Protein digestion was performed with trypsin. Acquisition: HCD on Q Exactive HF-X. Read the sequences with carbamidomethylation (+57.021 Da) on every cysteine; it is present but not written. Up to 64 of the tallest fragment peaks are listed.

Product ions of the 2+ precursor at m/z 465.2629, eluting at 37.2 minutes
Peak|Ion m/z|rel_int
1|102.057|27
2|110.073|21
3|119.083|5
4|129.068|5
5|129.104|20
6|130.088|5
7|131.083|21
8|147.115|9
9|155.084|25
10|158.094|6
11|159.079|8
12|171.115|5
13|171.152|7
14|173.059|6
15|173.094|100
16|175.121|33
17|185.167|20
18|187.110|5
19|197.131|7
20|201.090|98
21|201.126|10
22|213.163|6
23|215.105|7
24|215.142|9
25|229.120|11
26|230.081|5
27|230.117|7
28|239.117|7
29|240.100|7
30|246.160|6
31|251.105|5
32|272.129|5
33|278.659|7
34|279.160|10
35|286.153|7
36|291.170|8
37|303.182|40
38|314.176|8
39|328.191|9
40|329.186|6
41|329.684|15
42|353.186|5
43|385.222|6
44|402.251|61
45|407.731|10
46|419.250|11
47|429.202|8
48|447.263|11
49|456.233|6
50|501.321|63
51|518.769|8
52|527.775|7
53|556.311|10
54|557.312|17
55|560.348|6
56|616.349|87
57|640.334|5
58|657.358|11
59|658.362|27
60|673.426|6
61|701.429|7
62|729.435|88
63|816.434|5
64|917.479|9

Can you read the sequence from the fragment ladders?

For the precursor at m/z 465.2629 in charge state 2+, the neutral mass is 928.511 Da.

Stepping through the y ions from the C-terminus, beginning from water plus a proton (19.018):
y1 175.121: +156.103 = R
y2 246.160: +71.039 = A
y3 303.182: +57.022 = G
y4 402.251: +99.069 = V
y5 501.321: +99.070 = V
y6 616.349: +115.028 = D
y7 729.435: +113.086 = L/I
MH+ minus the last y ion: 200.08 = perhaps A + E (order unknown)

We read the b series from the N-terminus, starting from a proton (1.007):
b2 201.090: +200.083 = perhaps A + E (order unknown)
b3 314.176: +113.086 = L/I
b4 429.202: +115.026 = D

Combined: <200.083>LDVVGAR. These steps give only the mass of each gap. L is written for L/I.

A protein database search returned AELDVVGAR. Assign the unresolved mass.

200.083 Da is AE, whose residues add up to 200.080.
The peptide's calculated mass is 928.498 Da.

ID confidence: 99%
Explained peaks:
imm. E	102.06
internal GA	129.07
y1-NH3	158.09
a2	173.09
y1	175.12
internal DV-CO	187.11
b2	201.09
internal LD-CO	201.13
internal DV	215.11
internal LD	229.12
y2	246.16
y3-NH3	286.15
y3	303.18
b3	314.18
internal LDV	328.19
y4-NH3	385.22
y4	402.25
b4	429.20
y5	501.32
y6	616.35
y7	729.44